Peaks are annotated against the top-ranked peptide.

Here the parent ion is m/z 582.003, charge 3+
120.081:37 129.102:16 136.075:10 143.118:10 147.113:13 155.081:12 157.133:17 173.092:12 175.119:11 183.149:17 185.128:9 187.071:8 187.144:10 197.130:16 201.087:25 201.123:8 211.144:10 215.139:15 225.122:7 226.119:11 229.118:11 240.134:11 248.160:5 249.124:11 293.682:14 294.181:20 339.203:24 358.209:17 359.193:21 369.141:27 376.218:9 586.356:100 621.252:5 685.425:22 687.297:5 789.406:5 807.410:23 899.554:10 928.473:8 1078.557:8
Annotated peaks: y1 (147.113) | y2 (248.160) | y3 (376.218) | y5 (586.356) | y5²⁺ (293.682) | y6 (685.425) | y8 (899.554) | b4 (359.193) | y1-H2O (129.102) | y3-H2O (358.209) | b3-H2O (240.134) | b9-H2O (928.473) | internal-PL-CO (183.149) | internal-LT-CO (187.144) | internal-VP (197.130) | internal-SL (201.123) | internal-PL (211.144) | internal-LT (215.139) | internal-TF (249.124) | internal-PIQ (339.203) | F immonium (120.081)
Best match: GSLTFEPLTLVPIQTK
Probability correct: 0.90
Elemental formula: C81H134N18O24 | Share of listed intensity explained: 62% | Cleavages seen: 7 of 15 | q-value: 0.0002 | Protein: Xaa-Pro aminopeptidase 1 (Xpnpep1, Q6P1B1) | Residues: 555-570 | Neutral mass: 1742.987 Da | Order not fixed by the main ion series: G1-T4, F5-L8, T9-L10, P12-I13

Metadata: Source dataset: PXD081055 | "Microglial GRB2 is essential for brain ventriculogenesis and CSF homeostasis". Sample organism: Mus musculus. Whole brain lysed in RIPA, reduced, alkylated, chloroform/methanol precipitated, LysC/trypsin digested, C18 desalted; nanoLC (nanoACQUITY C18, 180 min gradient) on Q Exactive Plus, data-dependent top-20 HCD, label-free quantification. Conditions of this sample: material: whole brain; genotype: microglia-specific Grb2 knockout (Cx3cr1-Cre Grb2 fl/fl); health: hydrocephalus. Proteins were subjected to digestion with trypsin. The spectra come from Q Exactive Plus, and fragmentation was by HCD.